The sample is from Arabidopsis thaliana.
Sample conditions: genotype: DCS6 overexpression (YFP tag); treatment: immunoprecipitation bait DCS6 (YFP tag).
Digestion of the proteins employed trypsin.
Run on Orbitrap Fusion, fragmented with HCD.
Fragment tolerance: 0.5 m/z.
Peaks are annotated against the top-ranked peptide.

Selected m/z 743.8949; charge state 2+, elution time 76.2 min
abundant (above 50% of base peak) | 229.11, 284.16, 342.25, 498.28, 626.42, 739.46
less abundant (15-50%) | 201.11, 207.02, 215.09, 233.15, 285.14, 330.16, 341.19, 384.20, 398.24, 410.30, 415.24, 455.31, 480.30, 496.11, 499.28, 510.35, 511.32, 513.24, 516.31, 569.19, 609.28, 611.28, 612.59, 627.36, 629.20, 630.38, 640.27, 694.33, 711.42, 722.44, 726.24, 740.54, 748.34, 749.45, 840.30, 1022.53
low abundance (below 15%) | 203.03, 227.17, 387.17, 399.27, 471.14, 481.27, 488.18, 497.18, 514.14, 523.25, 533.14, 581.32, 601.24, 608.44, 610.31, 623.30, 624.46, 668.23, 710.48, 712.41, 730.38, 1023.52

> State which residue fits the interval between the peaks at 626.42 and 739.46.
The gap equals 113.04 and corresponds to leucine or isoleucine (L/I), which has a residue mass of 113.08.

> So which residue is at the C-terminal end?
Threonine [T].

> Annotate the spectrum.
233.15: y2 +IT, 748.34: y7, 229.11: b2 +VE, 342.25: b3 +L, 455.31: b4 +I, 626.42: b6 +NG, 739.46: b7 +L, 1022.53: b10 +PAD, 730.38: y7-18, 608.44: b6-18, 609.28: b6-17, 722.44: b7-17, 201.11: a2, 610.31: b6-17 isotope, 627.36: b6 isotope, 740.54: b7 isotope, 749.45: y7 isotope, 1023.52: b10 isotope

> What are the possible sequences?
VELINGLPADMTIT
How sure: firm, 99%

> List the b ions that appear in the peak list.
b2, b3, b4, b6, b7 and b10.

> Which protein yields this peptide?
Threonine--tRNA ligase, mitochondrial 1 (THRRS, O04630), residues 231 to 244; it is shared, with other genes numbering 3.

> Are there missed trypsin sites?
None were missed.